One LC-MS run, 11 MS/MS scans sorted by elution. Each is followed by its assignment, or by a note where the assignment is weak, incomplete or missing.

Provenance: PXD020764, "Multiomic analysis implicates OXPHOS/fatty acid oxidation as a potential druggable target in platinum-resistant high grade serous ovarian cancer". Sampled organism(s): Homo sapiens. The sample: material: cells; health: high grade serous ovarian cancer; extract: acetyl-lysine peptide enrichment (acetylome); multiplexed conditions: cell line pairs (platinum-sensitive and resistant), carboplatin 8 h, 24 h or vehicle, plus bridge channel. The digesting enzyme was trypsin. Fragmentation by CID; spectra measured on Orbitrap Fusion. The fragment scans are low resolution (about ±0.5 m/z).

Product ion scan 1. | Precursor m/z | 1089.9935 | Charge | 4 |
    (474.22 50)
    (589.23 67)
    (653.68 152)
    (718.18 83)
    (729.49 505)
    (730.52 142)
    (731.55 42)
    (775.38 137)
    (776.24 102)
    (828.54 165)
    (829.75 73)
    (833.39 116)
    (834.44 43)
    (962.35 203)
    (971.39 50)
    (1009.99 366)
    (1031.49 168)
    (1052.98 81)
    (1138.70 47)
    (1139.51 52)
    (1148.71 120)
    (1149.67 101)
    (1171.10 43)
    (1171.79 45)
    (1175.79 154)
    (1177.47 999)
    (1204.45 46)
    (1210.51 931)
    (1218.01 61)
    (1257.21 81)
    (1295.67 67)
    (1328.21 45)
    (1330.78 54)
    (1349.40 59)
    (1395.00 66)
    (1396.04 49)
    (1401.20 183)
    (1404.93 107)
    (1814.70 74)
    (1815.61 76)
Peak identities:
729.49,y5
828.54,y6
1330.78,y10
1031.49,y14++
1218.01,y17++
474.22,b2
589.23,b3
833.39,b5
653.68,b7++
775.38,b9++
962.35,b12++
1148.71,b15++
1138.70,b22+++
1139.51,b15-H2O++
718.18,b8++ or b4
730.52,y5 isotope
834.44,b5 isotope
Peptide candidates:
* [TMT6plex]-EDDEDK[TMT6plex]DEDEEDEEDK[TMT6plex]EEDEEEDVPGQAK[TMT6plex] via the M+1 peak (0.90)
Chemical formula: C166[13C]16H279N37[15N]4O81
Share of listed intensity explained: 36%

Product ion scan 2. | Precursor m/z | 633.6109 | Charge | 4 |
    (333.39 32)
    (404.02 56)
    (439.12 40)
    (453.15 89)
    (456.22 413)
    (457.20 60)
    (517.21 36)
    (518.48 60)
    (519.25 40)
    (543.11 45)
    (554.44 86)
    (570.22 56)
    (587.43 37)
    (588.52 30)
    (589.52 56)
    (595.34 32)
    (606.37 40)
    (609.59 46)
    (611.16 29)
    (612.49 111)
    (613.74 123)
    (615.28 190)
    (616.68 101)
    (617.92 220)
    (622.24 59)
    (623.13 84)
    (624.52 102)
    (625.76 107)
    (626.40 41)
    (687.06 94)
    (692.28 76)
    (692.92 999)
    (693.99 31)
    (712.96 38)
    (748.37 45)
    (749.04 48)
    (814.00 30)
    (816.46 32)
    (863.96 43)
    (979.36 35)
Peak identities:
456.22,y4
712.96,y13++
748.37,y14++
814.00,y15++
613.74,y17+++
453.15,b6++
616.68,b15+++
692.92,b17+++
617.92,y11-H2O++
554.44,b8++ or y5-NH3
Peptide candidates:
* [TMT6plex]-RAHVIVMAATNRPNSIDPALR (0.99)
Chemical formula: C106[13C]4H188N35[15N]O30S
Share of listed intensity explained: 55%

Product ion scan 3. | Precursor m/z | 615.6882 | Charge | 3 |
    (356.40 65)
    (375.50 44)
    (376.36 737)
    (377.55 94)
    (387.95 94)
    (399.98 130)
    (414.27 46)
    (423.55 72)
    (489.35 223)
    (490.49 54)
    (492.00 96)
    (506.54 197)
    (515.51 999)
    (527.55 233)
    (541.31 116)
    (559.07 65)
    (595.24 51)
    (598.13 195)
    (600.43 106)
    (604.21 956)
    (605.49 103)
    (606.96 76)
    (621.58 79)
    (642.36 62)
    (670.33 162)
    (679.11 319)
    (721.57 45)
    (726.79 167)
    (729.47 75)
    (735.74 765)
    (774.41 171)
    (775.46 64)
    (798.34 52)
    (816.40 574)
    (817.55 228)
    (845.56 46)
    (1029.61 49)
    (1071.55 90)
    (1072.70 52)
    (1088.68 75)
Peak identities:
376.36,y1
489.35,y2
604.21,y3
774.41,y4
387.95,y4++
845.56,y5
423.55,y5++
1029.61,y7
515.51,y7++
559.07,y8++
414.27,b2
642.36,b5
729.47,b6
816.40,b7
1071.55,b10
621.58,b11++
679.11,b12++
735.74,b13++
506.54,y7-H2O++
798.34,b7-H2O
399.98,b7-H2O++
492.00,b9-H2O++
527.55,b10-H2O++
670.33,b12-NH3++ or b12-H2O++
726.79,b13-H2O++ or b13-NH3++
377.55,y1 isotope
490.49,y2 isotope
775.46,y4 isotope
817.55,b7 isotope
1072.70,b10 isotope
Peptide candidates:
* [TMT6plex]-ALGGNSSPSAK[Acetyl]DIK[TMT6plex] (0.99)
Chemical formula: C74[13C]8H139N19[15N]2O26
Share of listed intensity explained: 89%

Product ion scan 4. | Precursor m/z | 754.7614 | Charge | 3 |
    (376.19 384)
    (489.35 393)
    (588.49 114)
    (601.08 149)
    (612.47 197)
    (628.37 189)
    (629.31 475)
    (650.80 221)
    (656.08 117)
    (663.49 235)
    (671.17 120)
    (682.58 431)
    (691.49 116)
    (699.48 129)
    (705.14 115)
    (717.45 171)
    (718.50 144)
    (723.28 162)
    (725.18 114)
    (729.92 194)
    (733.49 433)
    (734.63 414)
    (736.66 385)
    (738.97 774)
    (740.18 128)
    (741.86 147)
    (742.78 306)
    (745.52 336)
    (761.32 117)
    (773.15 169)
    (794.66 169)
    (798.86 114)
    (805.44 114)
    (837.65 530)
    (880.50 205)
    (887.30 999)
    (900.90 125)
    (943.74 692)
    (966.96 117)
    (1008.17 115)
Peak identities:
376.19,y1
489.35,y2
588.49,y3
717.45,y4
880.50,y5
612.47,b8++
656.08,b9++
691.49,b10++
773.15,b11++
837.65,b12++
887.30,b13++
943.74,b14++
699.48,y4-H2O
Peptide candidates:
* [TMT6plex]-EVHK[Acetyl]MVVESAYEVIK[TMT6plex] via the M+1 peak (0.99)
Chemical formula: C97[13C]8H171N21[15N]2O29S
Share of listed intensity explained: 40%

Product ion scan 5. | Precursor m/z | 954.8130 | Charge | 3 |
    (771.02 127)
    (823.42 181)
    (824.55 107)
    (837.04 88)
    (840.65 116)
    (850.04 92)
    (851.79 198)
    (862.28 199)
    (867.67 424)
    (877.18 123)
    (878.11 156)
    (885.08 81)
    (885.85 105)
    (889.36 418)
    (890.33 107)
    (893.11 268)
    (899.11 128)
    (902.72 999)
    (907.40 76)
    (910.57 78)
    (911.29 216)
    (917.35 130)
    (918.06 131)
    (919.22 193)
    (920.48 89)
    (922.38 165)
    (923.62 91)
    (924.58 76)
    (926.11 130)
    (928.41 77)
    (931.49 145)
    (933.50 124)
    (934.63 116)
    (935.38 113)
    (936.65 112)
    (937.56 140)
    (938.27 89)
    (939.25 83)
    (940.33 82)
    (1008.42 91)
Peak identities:
1008.42,y8
907.40,y15++
823.42,b5
920.48,b6
771.02,b12++
824.55,b5 isotope
Peptide candidates:
* [TMT6plex]-TDITYPAGFMDVISIDK[Acetyl]TGENFR via the M+1 peak (0.60)
* other (0.40)

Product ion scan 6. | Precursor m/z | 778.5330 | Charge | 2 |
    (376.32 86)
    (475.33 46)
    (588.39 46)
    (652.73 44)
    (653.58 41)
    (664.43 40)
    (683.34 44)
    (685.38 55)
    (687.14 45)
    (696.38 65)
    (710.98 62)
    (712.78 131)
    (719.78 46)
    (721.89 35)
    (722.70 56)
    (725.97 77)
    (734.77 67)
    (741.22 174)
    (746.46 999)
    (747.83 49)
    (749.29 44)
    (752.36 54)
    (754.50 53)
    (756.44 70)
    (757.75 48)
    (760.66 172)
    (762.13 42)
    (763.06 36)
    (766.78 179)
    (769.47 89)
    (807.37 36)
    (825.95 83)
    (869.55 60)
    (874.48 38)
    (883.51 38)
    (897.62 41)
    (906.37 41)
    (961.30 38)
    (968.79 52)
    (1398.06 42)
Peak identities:
376.32,y1
475.33,y2
588.39,y3
756.44,b5
869.55,b6
897.62,y6-NH3
769.47,precursor-H2O++
Peptide candidates:
* [TMT6plex]-LSVLNLVIVK[TMT6plex] (0.75)
* other (0.25)

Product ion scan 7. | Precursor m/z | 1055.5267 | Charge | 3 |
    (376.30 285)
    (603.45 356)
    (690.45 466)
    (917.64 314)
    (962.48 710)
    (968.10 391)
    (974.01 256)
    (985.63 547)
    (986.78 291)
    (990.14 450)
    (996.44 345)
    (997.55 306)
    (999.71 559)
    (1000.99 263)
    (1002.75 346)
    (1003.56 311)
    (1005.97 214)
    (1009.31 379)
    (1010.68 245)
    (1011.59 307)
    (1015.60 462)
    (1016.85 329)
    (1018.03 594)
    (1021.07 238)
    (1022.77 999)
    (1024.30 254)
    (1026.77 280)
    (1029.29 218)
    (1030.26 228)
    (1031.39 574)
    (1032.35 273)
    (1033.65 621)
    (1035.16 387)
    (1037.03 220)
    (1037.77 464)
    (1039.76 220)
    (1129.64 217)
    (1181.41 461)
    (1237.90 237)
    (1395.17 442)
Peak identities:
376.30,y1
603.45,y3
690.45,y4
1031.39,y7
974.01,b15++
1002.75,b16++
1181.41,b19++
1237.90,b20++
917.64,b14++ or b6
Peptide candidates:
* [TMT6plex]-AADEDWDSELEDDLLGEDLLSGK[Acetyl]K[TMT6plex] via the M+1 peak (0.90)
Chemical formula: C131[13C]8H217N29[15N]2O52
Share of listed intensity explained: 22%

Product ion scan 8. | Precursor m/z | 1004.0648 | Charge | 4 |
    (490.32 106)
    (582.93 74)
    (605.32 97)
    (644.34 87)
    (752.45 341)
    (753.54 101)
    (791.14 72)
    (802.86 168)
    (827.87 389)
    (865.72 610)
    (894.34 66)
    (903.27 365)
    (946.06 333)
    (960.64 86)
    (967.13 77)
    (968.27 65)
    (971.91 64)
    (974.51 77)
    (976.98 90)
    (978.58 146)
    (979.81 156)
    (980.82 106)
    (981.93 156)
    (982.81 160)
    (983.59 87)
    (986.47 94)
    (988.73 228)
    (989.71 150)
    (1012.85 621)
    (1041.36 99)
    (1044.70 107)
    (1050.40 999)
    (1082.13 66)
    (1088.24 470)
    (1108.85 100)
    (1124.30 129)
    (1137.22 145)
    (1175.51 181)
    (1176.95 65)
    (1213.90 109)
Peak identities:
490.32,y2
605.32,y3
752.45,y4
865.72,y5
978.58,y6
644.34,b4
582.93,b6++
802.86,b10++
1176.95,b16++
827.87,b17+++
903.27,b19+++
988.73,b21+++
960.64,y6-H2O
753.54,y4 isotope
Peptide candidates:
* [TMT6plex]-SIVDYK[TMT6plex]PNLDLLEQQHQLIQEALIFDNK[TMT6plex] via the M+1 peak (0.80)
* other (0.20)

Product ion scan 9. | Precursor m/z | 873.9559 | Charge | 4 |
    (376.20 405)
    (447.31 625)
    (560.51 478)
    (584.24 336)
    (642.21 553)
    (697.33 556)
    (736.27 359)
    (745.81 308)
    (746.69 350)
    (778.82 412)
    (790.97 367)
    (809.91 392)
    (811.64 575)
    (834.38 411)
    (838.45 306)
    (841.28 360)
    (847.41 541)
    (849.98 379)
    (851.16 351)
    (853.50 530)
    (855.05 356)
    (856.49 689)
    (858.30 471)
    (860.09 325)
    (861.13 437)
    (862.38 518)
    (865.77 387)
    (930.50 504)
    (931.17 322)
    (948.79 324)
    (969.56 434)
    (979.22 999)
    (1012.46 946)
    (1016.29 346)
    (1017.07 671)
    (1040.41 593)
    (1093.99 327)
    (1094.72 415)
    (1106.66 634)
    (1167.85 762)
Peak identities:
376.20,y1
447.31,y2
560.51,y3
697.33,y4
865.77,y13++
930.50,y14++
1012.46,y15++
1093.99,y16++
584.24,b4
811.64,y18+++ or b6
Peptide candidates:
* [TMT6plex]-LGLALNYSVFYYEIQNAPEQAC[Carbamidomethyl]HLAK[TMT6plex] and a sodium ion in place of a proton (+21.982 Da), position not fixed by the fragments (0.40)
* other (0.60)

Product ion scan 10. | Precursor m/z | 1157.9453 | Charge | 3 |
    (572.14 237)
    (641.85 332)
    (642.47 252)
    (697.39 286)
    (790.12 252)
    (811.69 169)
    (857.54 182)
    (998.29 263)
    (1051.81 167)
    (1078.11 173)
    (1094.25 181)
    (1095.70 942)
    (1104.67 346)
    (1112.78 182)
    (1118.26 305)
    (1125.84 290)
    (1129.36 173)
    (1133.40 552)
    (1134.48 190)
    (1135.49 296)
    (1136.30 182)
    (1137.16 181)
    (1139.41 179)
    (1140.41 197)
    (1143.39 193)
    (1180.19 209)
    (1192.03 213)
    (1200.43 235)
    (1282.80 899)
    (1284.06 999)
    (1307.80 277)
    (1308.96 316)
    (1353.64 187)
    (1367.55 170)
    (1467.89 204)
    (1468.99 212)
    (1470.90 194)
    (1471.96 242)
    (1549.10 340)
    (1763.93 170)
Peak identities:
857.54,y5
1282.80,y9
641.85,y9++
1353.64,y10
1467.89,y11
811.69,b6
1470.90,b11
697.39,y4 or b5
1307.80,b10 or b21++
1468.99,y11 isotope
Peptide candidates:
* [TMT6plex]-LGLALNYSVFYYEIQNAPEQAC[Carbamidomethyl]HLAK[TMT6plex] via the M+1 peak (0.80)
* other (0.20)

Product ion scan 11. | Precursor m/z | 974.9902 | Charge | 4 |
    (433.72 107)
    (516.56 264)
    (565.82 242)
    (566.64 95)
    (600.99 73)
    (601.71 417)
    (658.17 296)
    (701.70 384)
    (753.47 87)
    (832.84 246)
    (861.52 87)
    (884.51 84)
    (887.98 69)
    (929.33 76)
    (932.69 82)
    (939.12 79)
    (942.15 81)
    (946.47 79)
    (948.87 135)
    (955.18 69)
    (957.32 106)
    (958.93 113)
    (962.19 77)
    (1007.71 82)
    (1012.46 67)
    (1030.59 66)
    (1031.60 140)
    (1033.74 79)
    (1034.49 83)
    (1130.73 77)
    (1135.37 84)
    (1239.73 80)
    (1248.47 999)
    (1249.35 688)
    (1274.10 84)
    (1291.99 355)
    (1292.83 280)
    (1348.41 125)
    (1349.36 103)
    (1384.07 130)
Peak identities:
929.33,y7
957.32,y16++
1135.37,y20++
1248.47,y22++
1291.99,y23++
861.52,y23+++
1348.41,y24++
1384.07,y25++
884.51,b6
1031.60,b7
516.56,b7++
1130.73,b8
565.82,b8++
601.71,b9++
658.17,b10++
701.70,b11++
753.47,b5-H2O
Peptide candidates:
* [TMT6plex]-DDPITLFVALSPQGTAQGELFLDDGHTFNYQTR via the M+1 peak (0.70)
* other (0.30)